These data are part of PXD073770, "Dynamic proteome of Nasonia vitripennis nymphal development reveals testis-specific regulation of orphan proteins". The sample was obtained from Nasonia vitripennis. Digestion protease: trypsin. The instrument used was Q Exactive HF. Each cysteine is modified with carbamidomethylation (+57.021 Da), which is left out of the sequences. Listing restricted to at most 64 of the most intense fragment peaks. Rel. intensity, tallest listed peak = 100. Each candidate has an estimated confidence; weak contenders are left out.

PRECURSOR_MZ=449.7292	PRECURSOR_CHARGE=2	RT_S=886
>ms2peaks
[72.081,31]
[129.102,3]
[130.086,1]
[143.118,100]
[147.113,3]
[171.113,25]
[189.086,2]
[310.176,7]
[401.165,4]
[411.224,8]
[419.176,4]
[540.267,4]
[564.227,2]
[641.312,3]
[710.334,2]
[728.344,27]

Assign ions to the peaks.
y1 = 147.113, y2 = 310.176, y3 = 411.224, y4 = 540.267, y5 = 641.312, y6 = 728.344, b2 = 171.113, y1-H2O = 129.102, y1-NH3 = 130.086, y6-H2O = 710.334, a2 = 143.118, internal ST = 189.086, internal STET = 419.176, immonium V = 72.081

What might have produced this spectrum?
AVSTETYK
Confidence: very strong, 99%
Lower-ranked matches: none close

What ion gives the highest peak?
It is a2 at m/z 143.118: the first 2 residues (AV), charge 1+, minus CO.